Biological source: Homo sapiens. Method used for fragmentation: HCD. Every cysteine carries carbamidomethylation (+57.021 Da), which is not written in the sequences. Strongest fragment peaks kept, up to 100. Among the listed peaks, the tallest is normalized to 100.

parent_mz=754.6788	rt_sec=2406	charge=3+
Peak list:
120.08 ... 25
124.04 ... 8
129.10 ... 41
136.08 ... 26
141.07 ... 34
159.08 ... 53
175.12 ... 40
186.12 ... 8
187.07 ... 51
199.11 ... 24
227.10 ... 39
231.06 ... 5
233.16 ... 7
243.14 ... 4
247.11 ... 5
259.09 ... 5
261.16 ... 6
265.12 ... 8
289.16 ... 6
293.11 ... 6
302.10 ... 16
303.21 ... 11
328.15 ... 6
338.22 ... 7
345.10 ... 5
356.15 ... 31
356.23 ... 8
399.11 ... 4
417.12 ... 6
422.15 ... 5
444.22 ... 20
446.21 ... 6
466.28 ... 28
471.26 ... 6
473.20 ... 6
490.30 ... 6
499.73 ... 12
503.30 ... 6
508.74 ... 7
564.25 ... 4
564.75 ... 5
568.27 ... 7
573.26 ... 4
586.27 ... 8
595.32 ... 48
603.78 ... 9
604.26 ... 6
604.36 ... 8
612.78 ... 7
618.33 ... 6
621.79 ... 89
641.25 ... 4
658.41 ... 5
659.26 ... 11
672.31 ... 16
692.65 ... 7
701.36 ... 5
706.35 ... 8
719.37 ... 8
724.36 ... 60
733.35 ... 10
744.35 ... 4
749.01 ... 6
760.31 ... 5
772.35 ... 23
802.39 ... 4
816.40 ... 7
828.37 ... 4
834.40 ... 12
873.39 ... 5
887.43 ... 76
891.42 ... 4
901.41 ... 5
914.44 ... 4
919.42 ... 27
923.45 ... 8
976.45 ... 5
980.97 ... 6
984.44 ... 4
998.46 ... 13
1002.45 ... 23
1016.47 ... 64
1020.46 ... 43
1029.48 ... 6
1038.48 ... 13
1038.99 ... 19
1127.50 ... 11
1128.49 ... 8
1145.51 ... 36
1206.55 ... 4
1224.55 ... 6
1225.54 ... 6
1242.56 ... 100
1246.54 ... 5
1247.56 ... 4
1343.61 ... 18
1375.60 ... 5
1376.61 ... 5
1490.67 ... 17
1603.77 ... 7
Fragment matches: 175.12 = y1 | 303.21 = y2 | 466.28 = y3 | 595.32 = y4 | 724.36 = y5 | 887.43 = y6 | 444.22 = y6(2+) | 1016.47 = y7 | 508.74 = y7(2+) | 1145.51 = y8 | 573.26 = y8(2+) | 1242.56 = y9 | 621.79 = y9(2+) | 1343.61 = y10 | 672.31 = y10(2+) | 1490.67 = y11 | 1603.77 = y12 | 802.39 = y12(2+) | 923.45 = y15(2+) | 980.97 = y16(2+) | 1038.48 = y17(2+) | 692.65 = y17(3+) | 187.07 = b2 | 302.10 = b3 | 417.12 = b4 | 659.26 = b7 | 772.35 = b8 | 919.42 = b9 | 1020.46 = b10 | 1375.60 = b13 | 289.16 = y4-18(2+) | 706.35 = y5-18 | 998.46 = y7-18 | 499.73 = y7-18(2+) | 1127.50 = y8-18 | 1128.49 = y8-17 | 564.25 = y8-18(2+) | 1224.55 = y9-18 | 1225.54 = y9-17 | 612.78 = y9-18(2+) | 914.44 = y15-18(2+) | 1029.48 = y17-18(2+) | 399.11 = b4-18 | 641.25 = b7-18 | 901.41 = b9-18 | 1002.45 = b10-18 | 159.08 = a2 | 744.35 = a8 | 891.42 = a9 | 749.01 = precursor-17(3+) | 186.12 = GK internal | 199.11 = TP internal | 227.10 = PE internal | 231.06 = DD internal | 233.16 = LF-28 internal | 243.14 = GGK internal | 259.09 = EE internal | 261.16 = LF internal | 265.12 = EY-28 internal | 293.11 = EY internal | 328.15 = TPE internal | 345.10 = DDGG internal | 356.15 = PEE internal | 356.23 = GGKL internal | 422.15 = EEY internal | 490.30 = KLFT internal | 120.08 = imm(F) | 136.08 = imm(Y) | 564.75 = y8-18(2+) M+1 | 1038.99 = y17(2+) M+1 | 1376.61 = b13 M+1
Potential peptides:
1) GEDDGGKLFTPEEYEEYKR (confident, 99%)
Modified residues: none
Monoisotopic mass: 2261.0124 Da
Intensity explained: 84%
Cleavages seen: 15 of 18
Protein's organism: Homo sapiens
Measured neutral mass: 2261.015 Da